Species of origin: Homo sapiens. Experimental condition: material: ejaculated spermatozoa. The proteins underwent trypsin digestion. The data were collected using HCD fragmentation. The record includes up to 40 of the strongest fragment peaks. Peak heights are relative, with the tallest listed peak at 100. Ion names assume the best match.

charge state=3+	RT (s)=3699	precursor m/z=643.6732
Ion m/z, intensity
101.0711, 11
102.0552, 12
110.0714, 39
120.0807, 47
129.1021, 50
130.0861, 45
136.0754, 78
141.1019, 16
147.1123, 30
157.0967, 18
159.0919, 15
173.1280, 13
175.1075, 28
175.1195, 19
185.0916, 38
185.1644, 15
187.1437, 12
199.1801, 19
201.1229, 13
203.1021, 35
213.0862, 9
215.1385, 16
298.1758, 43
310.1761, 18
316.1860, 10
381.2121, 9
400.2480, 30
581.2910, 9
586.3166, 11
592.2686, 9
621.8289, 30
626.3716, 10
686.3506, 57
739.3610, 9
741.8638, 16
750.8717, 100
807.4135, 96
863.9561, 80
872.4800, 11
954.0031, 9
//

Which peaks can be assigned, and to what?
101.07: Q immonium | 102.06: E immonium | 175.11: a2+ | 175.12: y1+ | 185.09: b2-H2O+ | 187.14: int. TL-CO | 203.10: b2+ | 215.14: int. TL | 298.18: b3-H2O+ | 316.19: b3+ | 400.25: y6++ | 586.32: y9++ | 621.83: y10++ | 686.35: y11++ | 741.86: y12-H2O++ | 750.87: y12++ | 807.41: y13++ | 863.96: y14++

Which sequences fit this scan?
TTLLEEAQEDVRQQLR
ID confidence: confident
Other contenders: none found

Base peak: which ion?
m/z 750.8717 is y12++: the last 12 residues (EEAQEDVRQQLR), charge 2+.

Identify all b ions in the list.
b2 and b3.

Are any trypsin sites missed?
The missed-cleavage count is 1, with no cut after R12.

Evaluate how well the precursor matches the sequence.
Theoretical m/z 643.6727; mass error +0.8 ppm.